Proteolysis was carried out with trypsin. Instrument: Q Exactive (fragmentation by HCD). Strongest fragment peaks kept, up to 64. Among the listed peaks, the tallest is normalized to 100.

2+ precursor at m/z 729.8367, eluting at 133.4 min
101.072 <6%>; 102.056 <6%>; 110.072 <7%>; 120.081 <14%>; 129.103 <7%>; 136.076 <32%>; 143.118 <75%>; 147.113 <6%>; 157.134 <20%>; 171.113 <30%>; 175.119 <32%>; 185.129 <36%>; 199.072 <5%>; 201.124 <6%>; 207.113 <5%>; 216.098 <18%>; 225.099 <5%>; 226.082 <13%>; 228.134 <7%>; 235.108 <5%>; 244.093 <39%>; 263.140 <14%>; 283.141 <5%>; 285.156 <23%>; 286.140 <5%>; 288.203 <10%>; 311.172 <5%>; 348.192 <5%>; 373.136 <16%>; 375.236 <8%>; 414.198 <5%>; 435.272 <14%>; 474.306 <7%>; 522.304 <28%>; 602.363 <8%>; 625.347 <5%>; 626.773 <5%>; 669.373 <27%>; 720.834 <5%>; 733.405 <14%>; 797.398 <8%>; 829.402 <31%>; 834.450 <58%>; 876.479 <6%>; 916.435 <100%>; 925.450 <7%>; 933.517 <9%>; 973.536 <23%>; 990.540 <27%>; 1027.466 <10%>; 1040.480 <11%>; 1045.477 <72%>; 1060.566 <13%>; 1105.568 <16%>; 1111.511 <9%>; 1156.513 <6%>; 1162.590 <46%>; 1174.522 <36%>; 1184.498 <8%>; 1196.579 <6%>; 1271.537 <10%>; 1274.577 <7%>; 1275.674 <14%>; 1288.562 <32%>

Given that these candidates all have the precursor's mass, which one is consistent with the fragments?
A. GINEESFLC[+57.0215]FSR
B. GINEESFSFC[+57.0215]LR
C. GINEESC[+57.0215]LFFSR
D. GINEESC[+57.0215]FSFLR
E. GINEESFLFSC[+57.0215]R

D fits best. Compare the matched b and y ions: 9 for A, 10 for B, 10 for C, 13 for D and 9 for E.

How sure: confident
Fragment assignments: 175.119 y1, 288.203 y2, 435.272 y3, 522.304 y4, 669.373 y5, 829.402 y6, 916.435 y7, 1045.477 y8, 1174.522 y9, 1288.562 y10, 171.113 b2, 285.156 b3, 414.198 b4, 1027.466 y8-H2O, 1156.513 y9-H2O, 1271.537 y10-NH3, 143.118 a2, 720.834 p-H2O++, 207.113 int(FS-CO), 216.098 int(NE-CO), 226.082 int(NE-H2O), 228.134 int(IN), 235.108 int(FS), 244.093 int(NE), 348.192 int(SFL), 373.136 int(NEE), 102.056 immonium E, 120.081 immonium F
Further peaks fit a co-eluting peptide: LALGDGVTMQVTVR [z=2] - 185.129 b2, 375.236 y3, 474.306 y4, 602.363 y5, 733.405 y6, 834.450 y7, 933.517 y8, 990.540 y9, 1105.568 y10, 1162.590 y11, 1275.674 y12